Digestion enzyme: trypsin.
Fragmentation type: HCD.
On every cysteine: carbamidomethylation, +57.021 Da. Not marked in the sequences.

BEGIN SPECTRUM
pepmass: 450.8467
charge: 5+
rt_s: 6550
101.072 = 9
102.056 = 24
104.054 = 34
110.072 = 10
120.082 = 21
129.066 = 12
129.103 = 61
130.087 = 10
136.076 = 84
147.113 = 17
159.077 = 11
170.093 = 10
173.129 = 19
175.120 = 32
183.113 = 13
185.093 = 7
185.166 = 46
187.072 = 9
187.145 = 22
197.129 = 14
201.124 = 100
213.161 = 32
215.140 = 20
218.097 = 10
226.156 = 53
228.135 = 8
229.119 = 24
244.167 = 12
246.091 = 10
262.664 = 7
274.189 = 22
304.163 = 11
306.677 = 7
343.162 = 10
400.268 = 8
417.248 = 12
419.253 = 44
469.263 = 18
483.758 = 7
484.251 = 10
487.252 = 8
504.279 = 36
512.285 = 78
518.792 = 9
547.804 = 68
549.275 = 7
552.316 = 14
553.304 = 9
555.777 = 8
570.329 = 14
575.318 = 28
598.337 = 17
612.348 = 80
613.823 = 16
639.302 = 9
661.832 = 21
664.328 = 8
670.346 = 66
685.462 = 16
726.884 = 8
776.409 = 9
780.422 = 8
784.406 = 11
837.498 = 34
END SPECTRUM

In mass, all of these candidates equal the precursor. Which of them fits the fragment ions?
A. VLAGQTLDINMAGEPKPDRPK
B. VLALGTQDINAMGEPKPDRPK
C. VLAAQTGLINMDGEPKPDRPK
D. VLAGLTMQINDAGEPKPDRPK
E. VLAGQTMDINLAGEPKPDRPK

The answer is VLAGQTLDINMAGEPKPDRPK, option A.

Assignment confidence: almost certain, 99%
Peaks accounted for:
immonium Q	101.072
immonium E	102.056
immonium M	104.054
int. AG	129.066
y1-H2O	129.103
y1-NH3	130.087
y1	147.113
int. GE-CO	159.077
a2	185.166
int. GE	187.072
int. TL-CO	187.145
int. TL-H2O	197.129
int. LD-CO	201.124
b2	213.161
int. TL	215.140
int. NM-CO	218.097
y2-H2O	226.156
int. IN	228.135
int. LD	229.119
y2	244.167
int. NM	246.091
y5++	306.677
int. DIN	343.162
y3	400.268
y7++	419.253
y9++	512.285
y10++	547.804
b6-H2O	552.316
b6-NH3	553.304
b6	570.329
y5	612.348
y12-NH3++	661.832
y12++	670.346
y13++	726.884
b8-H2O	780.422
y14++	784.406
y7	837.498